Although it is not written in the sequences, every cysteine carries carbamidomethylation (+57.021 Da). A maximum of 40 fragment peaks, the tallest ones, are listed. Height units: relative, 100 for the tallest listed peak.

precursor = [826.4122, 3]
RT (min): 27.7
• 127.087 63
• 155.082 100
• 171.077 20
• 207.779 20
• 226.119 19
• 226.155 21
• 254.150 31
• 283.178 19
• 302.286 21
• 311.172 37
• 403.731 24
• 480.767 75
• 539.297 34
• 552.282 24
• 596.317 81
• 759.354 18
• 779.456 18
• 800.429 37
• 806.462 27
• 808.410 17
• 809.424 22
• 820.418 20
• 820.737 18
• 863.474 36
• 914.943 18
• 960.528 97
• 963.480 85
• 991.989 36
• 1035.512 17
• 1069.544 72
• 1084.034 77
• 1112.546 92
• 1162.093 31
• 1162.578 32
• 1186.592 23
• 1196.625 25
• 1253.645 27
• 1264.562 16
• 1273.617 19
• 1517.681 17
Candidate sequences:
- GPVGPSGPP[+15.9949]GKDGTSGH[+15.9949]PGPIGPP[+15.9949]GPR (very weak)
Fragment matches:
mz,ion
127.087,a2+
155.082,b2+
171.077,internal P[+15.9949]G
226.155,a3+
254.150,b3+
283.178,a4+
311.172,b4+
403.731,y8++
480.767,y10++
539.297,y5+
552.282,b7+
596.317,y6+
759.354,b17++
806.462,y8+
820.418,parent-H2O+++
820.737,parent-NH3+++
863.474,y9+
914.943,y19++
960.528,y10+
963.480,y20++
991.989,y21++
1035.512,y22++
1084.034,y23++
1112.546,y24++

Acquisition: Sample source (organism): Homo sapiens. Digestion of the proteins employed trypsin. Recorded with HCD fragmentation (instrument: Q Exactive HF).